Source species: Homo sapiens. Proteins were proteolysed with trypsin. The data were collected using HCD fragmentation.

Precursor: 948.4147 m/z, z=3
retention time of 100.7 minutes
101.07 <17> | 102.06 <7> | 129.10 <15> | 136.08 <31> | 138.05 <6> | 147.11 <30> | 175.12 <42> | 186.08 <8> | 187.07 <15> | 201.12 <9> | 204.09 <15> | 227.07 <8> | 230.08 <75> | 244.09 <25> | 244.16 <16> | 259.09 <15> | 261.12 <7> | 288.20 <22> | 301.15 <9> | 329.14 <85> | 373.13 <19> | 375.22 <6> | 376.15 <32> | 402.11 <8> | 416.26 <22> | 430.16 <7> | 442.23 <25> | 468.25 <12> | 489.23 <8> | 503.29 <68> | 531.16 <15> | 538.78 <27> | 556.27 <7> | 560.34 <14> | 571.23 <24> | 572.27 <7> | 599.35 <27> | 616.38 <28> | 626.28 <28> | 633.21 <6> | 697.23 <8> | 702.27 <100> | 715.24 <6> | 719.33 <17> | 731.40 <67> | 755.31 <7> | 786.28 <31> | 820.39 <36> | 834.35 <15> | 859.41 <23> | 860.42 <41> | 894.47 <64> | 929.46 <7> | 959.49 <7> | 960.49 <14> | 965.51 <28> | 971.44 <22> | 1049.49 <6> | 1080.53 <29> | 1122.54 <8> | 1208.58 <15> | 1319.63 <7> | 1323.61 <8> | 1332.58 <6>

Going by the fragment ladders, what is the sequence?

Precursor m/z 948.4147, charge 3+, neutral mass 2842.222 Da.

y series (read from the C-terminus; start 19.018, water plus a proton):
y1 175.12: +156.10 = R
y2 288.20: +113.08 = L/I
y3 416.26: +128.06 = Q
y4 503.29: +87.03 = S
y5 616.38: +113.09 = L/I
y6 731.40: +115.02 = D
y7 894.47: +163.07 = Y
y8 965.51: +71.04 = A
y9 1080.53: +115.02 = D
y10 1208.58: +128.05 = Q
y11 1323.61: +115.03 = D
Step from the last y ion to MH+: 1519.62 = a stretch that the mass alone does not identify

b series, reading in from the N-terminus, initial value a proton (1.007):
b2 230.08: +229.07 = a gap that fits D + N (order open)
b3 329.14: +99.06 = V
b4 442.23: +113.09 = L/I
b5 556.27: +114.04 = N
b6 719.33: +163.06 = Y
b7 834.35: +115.02 = D

b 834.35 plus y 1323.61 differs from the neutral mass plus two protons by 686.28 = a stretch that the mass alone does not identify

What the steps support is <229.07>VLNYD<686.28>DQDAYDLSQLR; they leave the rest open. L is written for L/I.

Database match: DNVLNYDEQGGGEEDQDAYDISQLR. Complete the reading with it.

229.07: DN, 229.070 by calculation
686.28: EQGGGEE, 686.251 by calculation
Total: 2842.217 Da calculated, 2842.222 Da from the precursor.

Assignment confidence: very high, 99%
Ions assigned:
101.07,Imm-Q
102.06,Imm-E
136.08,Imm-Y
175.12,y1
187.07,GE internal
201.12,IS internal
230.08,b2
244.09,DQ internal
259.09,EE internal
288.20,y2
301.15,a3
329.14,b3
373.13,DEQ internal
416.26,y3
430.16,DEQG internal
442.23,b4
503.29,y4
556.27,b5
599.35,y5-NH3
616.38,y5
719.33,b6
731.40,y6
834.35,b7
894.47,y7
965.51,y8
1080.53,y9
1208.58,y10
1323.61,y11